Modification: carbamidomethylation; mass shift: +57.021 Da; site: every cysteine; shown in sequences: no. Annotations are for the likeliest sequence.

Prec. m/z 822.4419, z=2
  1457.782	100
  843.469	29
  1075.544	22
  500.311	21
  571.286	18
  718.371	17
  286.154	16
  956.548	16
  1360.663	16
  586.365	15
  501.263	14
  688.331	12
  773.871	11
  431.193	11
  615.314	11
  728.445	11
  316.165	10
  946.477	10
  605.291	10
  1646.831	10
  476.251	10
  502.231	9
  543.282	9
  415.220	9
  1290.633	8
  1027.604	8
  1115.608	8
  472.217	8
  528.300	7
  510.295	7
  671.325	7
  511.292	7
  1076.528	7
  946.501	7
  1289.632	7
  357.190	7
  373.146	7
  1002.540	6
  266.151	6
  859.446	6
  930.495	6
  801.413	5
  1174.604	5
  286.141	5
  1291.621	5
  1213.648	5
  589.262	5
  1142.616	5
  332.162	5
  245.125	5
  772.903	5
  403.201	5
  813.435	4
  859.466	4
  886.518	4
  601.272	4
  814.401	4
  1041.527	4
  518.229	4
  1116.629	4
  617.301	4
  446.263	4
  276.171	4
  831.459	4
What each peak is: 586.365 -> y_5, 728.445 -> y_7 +AA, 843.469 -> y_8 +D, 956.548 -> y_9 +I, 1027.604 -> y_10 +A, 1142.616 -> y_11 +D, 1213.648 -> y_12 +A, 1457.782 -> y_14 +PF, 772.903 -> y_15++ +S, 617.301 -> b_6, 688.331 -> b_7 +A, 801.413 -> b_8 +I, 286.154 -> y_2-NH3, 266.151 -> b_3-H2O, 813.435 -> prec-H2O++, 316.165 -> PFA internal, 332.162 -> SPF internal, 431.193 -> PFAD internal, 502.231 -> PFADA internal, 615.314 -> PFADAI internal
Shortlist:
- VSPFADAIDAAGLLQR, secure, 99%
Modifications: none
Chemical formula: C73H118N20O23
Precursor mass error: +0.8 ppm
Backbone bonds with an ion: 9 of 15
Protein match: Biotin synthesis protein bioC (bioC, A0A0H3C6I4)
Residues: 174-189
Protein's organism: Caulobacter vibrioides
Likely interfering peptide: VWADVEDLLEAETR (2+, m/z 823.41): 357.190 -> b_3, 472.217 -> b_4, 571.286 -> b_5, 605.291 -> y_5, 718.371 -> y_6, 831.459 -> y_7, 1041.527 -> b_9, 1360.663 -> y_12

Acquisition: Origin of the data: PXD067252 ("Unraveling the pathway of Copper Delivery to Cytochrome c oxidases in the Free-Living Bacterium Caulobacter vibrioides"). Sample from Caulobacter vibrioides NA1000. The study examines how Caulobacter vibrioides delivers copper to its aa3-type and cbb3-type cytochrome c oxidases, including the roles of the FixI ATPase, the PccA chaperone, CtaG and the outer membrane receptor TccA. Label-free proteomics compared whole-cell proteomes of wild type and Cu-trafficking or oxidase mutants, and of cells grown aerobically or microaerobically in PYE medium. Recorded for this sample: strain: NA1000; material: whole cells. Digest: trypsin. MS instrument: timsTOF Pro.